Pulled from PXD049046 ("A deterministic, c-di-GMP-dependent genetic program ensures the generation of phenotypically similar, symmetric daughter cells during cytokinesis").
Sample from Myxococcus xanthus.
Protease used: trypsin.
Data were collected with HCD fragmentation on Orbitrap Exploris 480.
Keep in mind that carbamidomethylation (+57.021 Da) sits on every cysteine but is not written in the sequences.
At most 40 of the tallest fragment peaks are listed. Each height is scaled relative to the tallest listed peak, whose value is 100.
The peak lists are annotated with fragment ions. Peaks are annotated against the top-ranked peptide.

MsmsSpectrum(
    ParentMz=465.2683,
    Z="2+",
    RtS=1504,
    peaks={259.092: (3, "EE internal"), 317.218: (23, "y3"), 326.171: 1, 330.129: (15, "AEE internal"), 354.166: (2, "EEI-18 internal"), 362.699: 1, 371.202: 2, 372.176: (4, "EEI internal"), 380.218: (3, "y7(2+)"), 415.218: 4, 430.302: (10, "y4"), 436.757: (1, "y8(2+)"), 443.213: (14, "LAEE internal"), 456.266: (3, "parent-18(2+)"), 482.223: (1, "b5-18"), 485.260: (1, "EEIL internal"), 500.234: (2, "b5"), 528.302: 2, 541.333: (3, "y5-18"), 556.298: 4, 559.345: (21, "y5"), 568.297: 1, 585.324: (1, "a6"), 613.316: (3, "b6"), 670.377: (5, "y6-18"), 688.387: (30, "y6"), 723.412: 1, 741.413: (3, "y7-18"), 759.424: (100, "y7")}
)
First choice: GLAEEILGK (confidence 0.99)
Calculated monoisotopic mass: 928.5229 Da | Intensity explained: 94% | Backbone bonds with an ion: 6 of 8 | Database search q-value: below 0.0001 | Observed mass: 928.522 Da